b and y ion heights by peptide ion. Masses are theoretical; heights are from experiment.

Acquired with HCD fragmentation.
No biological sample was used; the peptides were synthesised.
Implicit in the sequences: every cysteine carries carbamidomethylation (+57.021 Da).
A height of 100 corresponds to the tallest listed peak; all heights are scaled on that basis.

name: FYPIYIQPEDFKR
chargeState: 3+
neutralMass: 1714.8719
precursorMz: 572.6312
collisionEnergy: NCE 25
peak_mz: [175.119,311.139,396.206,450.282,460.235,516.777,565.309,598.309,654.851,684.339,694.352,703.377,784.909,791.405,919.463,1032.547,1195.611]
abundance: [1,14,4,1,1,2,2,21,6,1,1,100,2,20,6,3,4]
ann: ["y1","b2","y6²⁺","y3","y7²⁺","y8²⁺","y4","y9²⁺","y10²⁺","b5","y5","y11²⁺","y12²⁺","y6","y7","y8","y9"]

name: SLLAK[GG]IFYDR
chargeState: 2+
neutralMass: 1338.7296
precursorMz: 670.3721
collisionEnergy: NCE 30
peak_mz: [175.119,201.123,290.146,314.207,385.245,453.209,478.253,513.772,570.314,600.278,627.382,713.362,955.500,1026.537,1050.598,1139.621]
abundance: [38,61,19,32,13,33,23,20,47,52,23,79,70,100,12,37]
ann: ["y1","b2","y2","b3","b4","y3","y6²⁺","y7²⁺","y8²⁺","y4","b5","y5","y6","y7","b8","y8"]

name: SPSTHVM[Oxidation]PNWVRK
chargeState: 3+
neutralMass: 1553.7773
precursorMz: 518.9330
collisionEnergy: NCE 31
peak_mz: [147.113,185.092,255.619,272.124,294.684,303.214,305.153,373.172,378.671,400.232,402.282,473.750,510.231,523.284,588.362,591.814,609.299,642.338,685.854,702.405,704.843,734.380,756.334,799.457,946.493,967.430,1045.561]
abundance: [8,37,1,3,3,5,7,2,13,33,17,9,7,10,27,34,8,25,100,17,3,25,10,62,12,2,7]
ann: ["y1","b2","b5²⁺","b3","y4²⁺","y2","b6²⁺","b4","b7²⁺","y6²⁺","y3","y7²⁺","b5","y8²⁺","y4","y9²⁺","b6","y10²⁺","y11²⁺","y5","b12²⁺","y12²⁺","b7","y6","y7","b9","y8"]

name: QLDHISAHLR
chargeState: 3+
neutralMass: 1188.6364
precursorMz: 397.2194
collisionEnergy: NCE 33
peak_mz: [175.119,213.135,242.150,248.653,288.203,292.169,348.711,357.177,417.241,425.262,474.754,494.236,496.299,531.296,583.331,696.415]
abundance: [42,38,5,7,52,14,6,1,15,35,9,3,28,4,100,28]
ann: ["y1","y3²⁺","b2","y4²⁺","y2","y5²⁺","y6²⁺","b3","y7²⁺","y3","y8²⁺","b4","y4","y9²⁺","y5","y6"]

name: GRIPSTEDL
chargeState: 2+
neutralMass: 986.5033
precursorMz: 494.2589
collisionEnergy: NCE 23
peak_mz: [132.102,214.130,247.129,327.214,371.198,376.171,424.267,428.712,477.219,511.299,564.251,612.346,661.304,741.389,774.388,856.416]
abundance: [40,6,71,23,11,4,4,49,3,16,2,28,16,100,4,95]
ann: ["y1","b2","y2","b3","b7²⁺","y3","b4","b8²⁺","y4","b5","y5","b6","y6","b7","y7","b8"]

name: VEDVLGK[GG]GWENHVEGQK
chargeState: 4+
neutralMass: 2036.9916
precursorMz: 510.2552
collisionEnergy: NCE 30
peak_mz: [147.113,229.118,271.140,332.193,344.145,406.206,443.214,461.235,470.728,475.901,494.908,532.602,556.298,560.304,563.767,565.625,592.278,646.982,697.363,713.347,741.858,798.400,811.406,847.934,940.448,1183.549]
abundance: [25,28,9,13,42,8,12,24,8,7,12,25,5,17,10,5,68,6,8,28,100,63,10,4,8,11]
ann: ["y1","b2","y7³⁺","y3","b3","y7²⁺","b4","y4","y8²⁺","y11³⁺","y12³⁺","y13³⁺","b5","y5","y9²⁺","y14³⁺","y10²⁺","y16³⁺","y6","y11²⁺","y12²⁺","y13²⁺","y7","y14²⁺","y8","y10"]

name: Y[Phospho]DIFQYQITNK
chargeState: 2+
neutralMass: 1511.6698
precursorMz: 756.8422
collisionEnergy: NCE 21
peak_mz: [147.113,261.156,359.064,362.203,472.148,475.287,521.272,577.814,603.346,619.216,635.327,747.275,766.409,894.468,910.338,1038.397,1041.536,1151.481,1154.620,1252.529,1366.572]
abundance: [7,20,19,62,61,33,6,19,40,31,1,41,91,75,22,17,100,31,9,8,3]
ann: ["y1","y2","b2","y3","b3","y4","y8²⁺","y9²⁺","y5","b4","y10²⁺","b5","y6","y7","b6","b7","y8","b8","y9","b9","b10"]

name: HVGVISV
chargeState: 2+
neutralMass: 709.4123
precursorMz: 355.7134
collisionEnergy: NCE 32
peak_mz: [118.086,205.118,237.135,294.156,393.224,506.309,593.341]
abundance: [53,52,73,40,100,20,4]
ann: ["y1","y2","b2","b3","b4","b5","b6"]

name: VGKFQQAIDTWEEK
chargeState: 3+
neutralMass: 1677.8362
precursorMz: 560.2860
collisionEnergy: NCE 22
peak_mz: [147.113,157.097,276.155,285.192,344.692,380.211,404.180,405.198,432.261,436.753,460.722,494.267,496.240,544.790,591.277,688.378,692.325,759.415,761.880,790.391,807.352,872.499,920.436,991.473]
abundance: [1,2,6,10,20,43,4,3,2,17,11,15,1,2,11,8,19,36,8,52,100,3,50,17]
ann: ["y1","b2","y2","b3","b6²⁺","b7²⁺","y6²⁺","y3","b4","b8²⁺","y7²⁺","b9²⁺","y8²⁺","b10²⁺","y4","b6","y5","b7","y12²⁺","y13²⁺","y6","b8","y7","y8"]

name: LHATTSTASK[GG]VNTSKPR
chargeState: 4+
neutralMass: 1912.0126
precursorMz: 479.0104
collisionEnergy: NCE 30
peak_mz: [175.119,251.150,272.172,294.677,322.187,351.698,377.547,400.267,401.233,423.235,434.909,463.920,487.299,497.602,522.301,524.283,531.285,565.817,588.346,600.650,601.336,606.323,611.315,651.860,695.376,702.389,712.362,745.900,801.458]
abundance: [4,48,36,4,16,5,15,10,27,14,8,3,20,2,26,15,3,100,20,5,80,3,15,29,20,38,10,7,30]
ann: ["y1","b2","y2","y5²⁺","b3","y6²⁺","y9³⁺","y3","y7²⁺","b4","y11³⁺","y12³⁺","y4","y13³⁺","y8²⁺","b5","y14³⁺","y9²⁺","y5","y16³⁺","y10²⁺","b11²⁺","b6","y11²⁺","y12²⁺","y6","b7","y13²⁺","y7"]

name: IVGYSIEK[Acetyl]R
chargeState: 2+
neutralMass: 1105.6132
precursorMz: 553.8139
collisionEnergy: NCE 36
peak_mz: [175.119,213.160,270.181,345.224,474.267,587.351,674.383,837.446,894.468,993.536]
abundance: [7,13,8,14,4,9,28,8,100,15]
ann: ["y1","b2","b3","y2","y3","y4","y5","y6","y7","y8"]

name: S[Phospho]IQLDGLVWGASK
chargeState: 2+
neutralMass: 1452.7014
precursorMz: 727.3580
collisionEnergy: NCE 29
peak_mz: [147.113,234.145,281.090,305.182,362.203,409.148,548.283,587.317,647.351,760.435,817.457,932.484,1045.568,1173.626]
abundance: [5,17,5,7,35,20,60,11,36,14,52,93,100,23]
ann: ["y1","y2","b2","y3","y4","b3","y5","y11²⁺","y6","y7","y8","y9","y10","y11"]

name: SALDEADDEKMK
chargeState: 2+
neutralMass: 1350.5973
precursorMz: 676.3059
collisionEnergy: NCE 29
peak_mz: [147.113,159.076,272.160,387.187,406.248,535.291,540.729,597.271,632.790,650.318,765.345,836.382,965.424,1080.451,1193.535]
abundance: [26,42,12,8,9,9,28,84,16,11,27,51,52,100,26]
ann: ["y1","b2","b3","b4","y3","y4","y9²⁺","y10²⁺","y11²⁺","y5","y6","y7","y8","y9","y10"]

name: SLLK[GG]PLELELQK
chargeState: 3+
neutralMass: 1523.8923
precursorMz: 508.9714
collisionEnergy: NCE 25
peak_mz: [147.113,201.123,275.171,278.676,314.207,315.695,327.203,383.745,388.255,448.266,485.284,517.298,556.345,606.353,630.382,662.895,719.437,759.425,766.482,872.509,895.525,969.562]
abundance: [8,55,6,4,10,8,1,3,11,4,32,21,13,46,36,100,4,33,5,7,10,87]
ann: ["y1","b2","y2","b4²⁺","b3","y5²⁺","b5²⁺","b6²⁺","y3","b7²⁺","y8²⁺","y4","b4","y9²⁺","y5","y10²⁺","y11²⁺","y6","b6","y7","b7","y8"]